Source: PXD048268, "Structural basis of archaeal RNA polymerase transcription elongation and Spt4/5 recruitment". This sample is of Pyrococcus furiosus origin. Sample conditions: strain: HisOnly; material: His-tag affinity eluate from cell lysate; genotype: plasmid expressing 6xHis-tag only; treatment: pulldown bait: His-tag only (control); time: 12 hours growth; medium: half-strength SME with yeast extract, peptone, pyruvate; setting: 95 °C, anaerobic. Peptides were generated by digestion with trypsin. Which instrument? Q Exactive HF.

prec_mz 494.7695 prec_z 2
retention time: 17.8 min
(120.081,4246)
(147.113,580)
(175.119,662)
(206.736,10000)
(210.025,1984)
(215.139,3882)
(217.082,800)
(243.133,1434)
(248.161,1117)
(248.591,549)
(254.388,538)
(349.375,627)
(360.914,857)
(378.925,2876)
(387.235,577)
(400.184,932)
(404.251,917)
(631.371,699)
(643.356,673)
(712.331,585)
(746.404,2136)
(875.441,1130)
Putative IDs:
  IEDVQGVTK (0.99)
Mods: none
Calculated mass: 987.5237 Da
Mass error: +0.8 ppm
Intensity explained: 34%
Species: Pyrococcus furiosus
Neutral mass: 987.524 Da
Order taken from the database: V4-Q5, G6-V7
Fragment matches: {"y1": 147.113, "a2": 215.139, "b2": 243.133, "y2": 248.161, "int DVQG": 400.184, "y4": 404.251, "y6": 631.371, "y7": 746.404, "y8": 875.441}